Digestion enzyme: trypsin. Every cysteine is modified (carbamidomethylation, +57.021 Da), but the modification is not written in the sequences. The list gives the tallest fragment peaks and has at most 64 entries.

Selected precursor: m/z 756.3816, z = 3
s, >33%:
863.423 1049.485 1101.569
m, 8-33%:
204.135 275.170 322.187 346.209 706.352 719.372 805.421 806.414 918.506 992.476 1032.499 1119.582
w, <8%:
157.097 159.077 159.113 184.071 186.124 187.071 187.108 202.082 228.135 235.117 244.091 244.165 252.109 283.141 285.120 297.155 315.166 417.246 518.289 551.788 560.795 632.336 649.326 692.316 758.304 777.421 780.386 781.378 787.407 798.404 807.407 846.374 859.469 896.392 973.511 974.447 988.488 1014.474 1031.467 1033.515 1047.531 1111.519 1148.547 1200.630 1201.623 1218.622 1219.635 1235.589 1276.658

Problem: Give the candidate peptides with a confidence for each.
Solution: LAHPTEGVLNSVGEGSSNTAAAGK, 99%

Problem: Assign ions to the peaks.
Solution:
mz,ion
157.097,internal-GV
159.077,internal-EG-CO
184.071,internal-NS-H2O
186.124,y2-H2O+
187.071,internal-EG
187.108,y2-NH3+
202.082,internal-NS
204.135,y2+
228.135,internal-LN
235.117,internal-HP
244.091,internal-GEG
275.170,y3+
297.155,internal-LNS-H2O
315.166,internal-LNS
322.187,b3+
346.209,y4+
417.246,y5+
518.289,y6+
551.788,b11-NH3++
632.336,y7+
649.326,b6+
706.352,b7+
719.372,y8+
777.421,a8+
787.407,b8-H2O+
805.421,b8+
863.423,y10+
918.506,b9+
974.447,y11-H2O+
992.476,y11+
1031.467,y12-H2O+
1032.499,b22++
1049.485,y12+
1101.569,b11-H2O+
1119.582,b11+
1148.547,y13+
1200.630,b12-H2O+
1201.623,b12-NH3+
1235.589,y14+

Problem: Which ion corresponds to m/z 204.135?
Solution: At m/z 204.135 the ion is y2+, which denotes the last 2 residues (GK), charge 1+.

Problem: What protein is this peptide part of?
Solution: PCI domain-containing protein (SMACR_06143, A0A8S8ZEF2), residues 55 to 78.

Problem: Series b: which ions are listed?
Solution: b3, b6, b7, b8, b9, b11 and b22.

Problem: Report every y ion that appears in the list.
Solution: y2, y3, y4, y5, y6, y7, y8, y10, y11, y12, y13 and y14.